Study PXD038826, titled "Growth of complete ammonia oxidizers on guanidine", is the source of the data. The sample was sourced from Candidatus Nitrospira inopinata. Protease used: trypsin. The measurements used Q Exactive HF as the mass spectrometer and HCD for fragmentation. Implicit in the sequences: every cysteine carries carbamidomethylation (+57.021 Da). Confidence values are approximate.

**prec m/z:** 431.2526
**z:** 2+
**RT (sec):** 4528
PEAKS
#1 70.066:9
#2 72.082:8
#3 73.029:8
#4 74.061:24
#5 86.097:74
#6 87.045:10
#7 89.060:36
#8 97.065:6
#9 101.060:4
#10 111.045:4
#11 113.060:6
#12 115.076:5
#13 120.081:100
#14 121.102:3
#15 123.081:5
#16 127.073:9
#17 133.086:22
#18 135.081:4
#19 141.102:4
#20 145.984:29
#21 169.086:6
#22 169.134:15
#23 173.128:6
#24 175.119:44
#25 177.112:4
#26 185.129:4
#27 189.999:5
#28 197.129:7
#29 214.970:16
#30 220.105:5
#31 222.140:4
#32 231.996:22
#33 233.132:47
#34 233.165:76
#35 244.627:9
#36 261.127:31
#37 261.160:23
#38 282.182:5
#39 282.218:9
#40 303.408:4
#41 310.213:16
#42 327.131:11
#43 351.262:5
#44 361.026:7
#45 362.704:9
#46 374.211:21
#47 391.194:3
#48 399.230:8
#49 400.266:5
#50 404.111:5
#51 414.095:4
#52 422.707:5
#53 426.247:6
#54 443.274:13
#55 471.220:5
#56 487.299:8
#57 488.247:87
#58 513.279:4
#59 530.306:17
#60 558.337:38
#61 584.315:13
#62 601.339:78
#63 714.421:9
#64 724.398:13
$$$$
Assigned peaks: 175.119 is y1 +R, 443.274 is y3 +PK(carb), 530.306 is y4 +S, 601.339 is y5 +A, 714.421 is y6 +L, 261.160 is b2 +FL, 426.247 is y3-NH3, 513.279 is y4-NH3, 584.315 is y5-NH3, 233.165 is a2, 185.129 is internal-LA, 70.066 is imm(P), 86.097 is imm(L/I), 120.081 is imm(F)
Sequence: FLASPK(carb)R (90%)
Elemental formula: C39H64N12O10
Calculated mass: 860.4868 Da
Precursor mass error: +4.4 ppm
Intensity explained: 43%
Backbone bonds with an ion: 5 of 6
Neutral mass: 860.491 Da